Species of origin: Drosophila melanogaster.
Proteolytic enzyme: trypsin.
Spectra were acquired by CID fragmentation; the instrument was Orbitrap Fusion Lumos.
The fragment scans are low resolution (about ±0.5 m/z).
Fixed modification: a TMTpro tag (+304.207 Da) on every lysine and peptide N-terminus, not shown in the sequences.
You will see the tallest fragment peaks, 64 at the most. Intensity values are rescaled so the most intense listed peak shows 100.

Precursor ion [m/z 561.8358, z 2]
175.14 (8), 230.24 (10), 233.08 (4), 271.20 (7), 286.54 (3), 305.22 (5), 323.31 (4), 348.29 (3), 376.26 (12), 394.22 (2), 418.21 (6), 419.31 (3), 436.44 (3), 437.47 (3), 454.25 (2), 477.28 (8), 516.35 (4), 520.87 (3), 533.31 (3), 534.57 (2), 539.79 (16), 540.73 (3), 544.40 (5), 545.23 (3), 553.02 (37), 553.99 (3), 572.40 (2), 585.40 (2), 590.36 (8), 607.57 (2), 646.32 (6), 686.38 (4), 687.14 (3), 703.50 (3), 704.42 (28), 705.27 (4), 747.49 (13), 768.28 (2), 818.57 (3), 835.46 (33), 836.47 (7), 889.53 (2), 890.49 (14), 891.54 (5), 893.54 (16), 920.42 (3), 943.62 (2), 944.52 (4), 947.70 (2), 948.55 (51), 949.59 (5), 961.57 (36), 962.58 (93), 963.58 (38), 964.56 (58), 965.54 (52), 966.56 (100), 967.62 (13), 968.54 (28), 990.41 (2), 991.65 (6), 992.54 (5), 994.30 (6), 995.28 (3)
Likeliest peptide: ATINMLR (prob. 99%)
Formula: C42[13C]7H88N12[15N]2O13S
Theoretical neutral mass: 1121.6552 Da
Mass error: +1.7 ppm
Matched intensity: 30%
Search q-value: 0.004
Stretches of unproven order: none
Assigned peaks:
175.14	y1
271.20	y2-NH3
348.29	a1
376.26	b1
477.28	b2
516.35	y4-NH3
533.31	y4
553.02	p-H2O^2
572.40	b3-H2O
590.36	b3
646.32	y5
686.38	b4-H2O
704.42	b4
705.27	b4 iso1
747.49	y6
835.46	b5
836.47	b5 iso1
948.55	b6
949.59	b6 iso1